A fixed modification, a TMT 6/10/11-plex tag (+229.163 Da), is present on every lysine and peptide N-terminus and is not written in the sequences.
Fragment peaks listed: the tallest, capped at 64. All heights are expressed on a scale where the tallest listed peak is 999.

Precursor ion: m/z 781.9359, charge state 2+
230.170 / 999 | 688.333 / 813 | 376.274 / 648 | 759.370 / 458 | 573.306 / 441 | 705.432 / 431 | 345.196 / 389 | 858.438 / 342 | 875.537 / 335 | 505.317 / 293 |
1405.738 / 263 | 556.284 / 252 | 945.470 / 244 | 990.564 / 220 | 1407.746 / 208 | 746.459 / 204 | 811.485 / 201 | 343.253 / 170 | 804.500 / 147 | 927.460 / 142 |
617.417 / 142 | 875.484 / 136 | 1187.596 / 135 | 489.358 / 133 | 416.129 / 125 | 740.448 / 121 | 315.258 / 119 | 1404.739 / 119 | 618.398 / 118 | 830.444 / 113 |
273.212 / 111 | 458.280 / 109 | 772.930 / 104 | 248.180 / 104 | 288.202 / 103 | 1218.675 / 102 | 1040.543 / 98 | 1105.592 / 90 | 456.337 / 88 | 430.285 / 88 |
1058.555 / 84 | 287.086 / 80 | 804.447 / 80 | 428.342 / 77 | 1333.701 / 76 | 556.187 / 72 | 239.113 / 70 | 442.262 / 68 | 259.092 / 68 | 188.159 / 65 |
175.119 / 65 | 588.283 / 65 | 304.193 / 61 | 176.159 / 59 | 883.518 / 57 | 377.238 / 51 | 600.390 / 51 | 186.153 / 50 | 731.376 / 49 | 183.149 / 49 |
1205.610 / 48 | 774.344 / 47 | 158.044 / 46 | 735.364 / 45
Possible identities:
1. DLDDAVSIEK	very high
Mods: only the fixed ones; Chemical formula: C62[13C]8H117N13[15N]2O24; Monoisotopic mass: 1561.8605 Da; Mass error: -2.1 ppm; Intensity explained: 64%; Bonds covered: 9 of 9; Order taken from the database: none
Marked peaks:
230.170 / 999 "tag ion" | 688.333 / 813 "b4" | 376.274 / 648 "y1" | 759.370 / 458 "b5" | 573.306 / 441 "b3" | 705.432 / 431 "y4" | 345.196 / 389 "b1" | 858.438 / 342 "b6" | 875.537 / 335 "y6" | 505.317 / 293 "y2" |
1405.738 / 263 "?" | 556.284 / 252 "?" | 945.470 / 244 "b7" | 990.564 / 220 "y7" | 1407.746 / 208 "?" | 746.459 / 204 "?" | 811.485 / 201 "?" | 343.253 / 170 "?" | 804.500 / 147 "y5" | 927.460 / 142 "b7-H2O" |
617.417 / 142 "?" | 875.484 / 136 "?" | 1187.596 / 135 "b9" | 489.358 / 133 "?" | 416.129 / 125 "?" | 740.448 / 121 "?" | 315.258 / 119 "?" | 1404.739 / 119 "?" | 618.398 / 118 "y3" | 830.444 / 113 "a6" |
273.212 / 111 "?" | 458.280 / 109 "b2" | 772.930 / 104 "p-H2O 2+" | 248.180 / 104 "?" | 288.202 / 103 "?" | 1218.675 / 102 "y9" | 1040.543 / 98 "b8-H2O" | 1105.592 / 90 "y8" | 456.337 / 88 "?" | 430.285 / 88 "a2" |
1058.555 / 84 "b8" | 287.086 / 80 "?" | 804.447 / 80 "?" | 428.342 / 77 "?" | 1333.701 / 76 "?" | 556.187 / 72 "?" | 239.113 / 70 "?" | 442.262 / 68 "?" | 259.092 / 68 "?" | 188.159 / 65 "?" |
175.119 / 65 "?" | 588.283 / 65 "?" | 304.193 / 61 "?" | 176.159 / 59 "?" | 883.518 / 57 "?" | 377.238 / 51 "?" | 600.390 / 51 "y3-H2O" | 186.153 / 50 "?" | 731.376 / 49 "a5" | 183.149 / 49 "?" |
1205.610 / 48 "?" | 774.344 / 47 "?" | 158.044 / 46 "?" | 735.364 / 45 "?"
Looks chimeric with: IIM(ox)SGGAPLSADTHEQIK, 3+, precursor 781.43. Ions: b2 at 456.337, y2 at 489.358, y3 at 617.417, y4 at 746.459, b6 at 804.447, b7 at 875.484, y5 at 883.518

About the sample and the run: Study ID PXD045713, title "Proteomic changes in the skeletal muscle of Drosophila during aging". The sample under study is from Drosophila melanogaster. Conditions of this sample: run type: fraction series; strain: w1118; material: thorax (skeletal muscle), male; mixed conditions: age 1 week and 8 weeks; fraction: 2. Digestion protease: trypsin. Mass spectrometer Orbitrap Fusion, fragmentation HCD.